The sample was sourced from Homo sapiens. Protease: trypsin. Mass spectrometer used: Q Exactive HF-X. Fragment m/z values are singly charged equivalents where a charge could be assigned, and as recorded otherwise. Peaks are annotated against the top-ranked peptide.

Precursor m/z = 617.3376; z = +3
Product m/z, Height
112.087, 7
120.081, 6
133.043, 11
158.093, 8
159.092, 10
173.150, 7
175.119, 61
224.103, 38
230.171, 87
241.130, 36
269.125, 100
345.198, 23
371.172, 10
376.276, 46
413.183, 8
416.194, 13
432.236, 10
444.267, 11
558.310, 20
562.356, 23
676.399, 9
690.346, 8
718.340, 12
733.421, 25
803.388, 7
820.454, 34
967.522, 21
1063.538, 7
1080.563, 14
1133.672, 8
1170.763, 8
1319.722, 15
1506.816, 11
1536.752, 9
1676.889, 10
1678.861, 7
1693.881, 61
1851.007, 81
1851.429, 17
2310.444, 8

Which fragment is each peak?
y1 +R: 175.119
b1 +(tmt)-D: 345.198
b2 +V: 444.267
b3 +N: 558.310
b4 +C(cam): 718.340
b7 +PFK(tmt): 1319.722
y1-NH3: 158.093
a4: 690.346
imm. R-NH3: 112.087
imm. F: 120.081
imm. C(cam): 133.043
tag ion: 230.171

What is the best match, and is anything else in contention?
(tmt)-DVNC(cam)PFK(tmt)IQDR
Chance of being right: 0.99

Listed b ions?
b1, b2, b3, b4 and b7.

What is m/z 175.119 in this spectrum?
m/z 175.119 is labelled y1, which refers to the last residue (R), charge 1+.

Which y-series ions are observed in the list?
y1.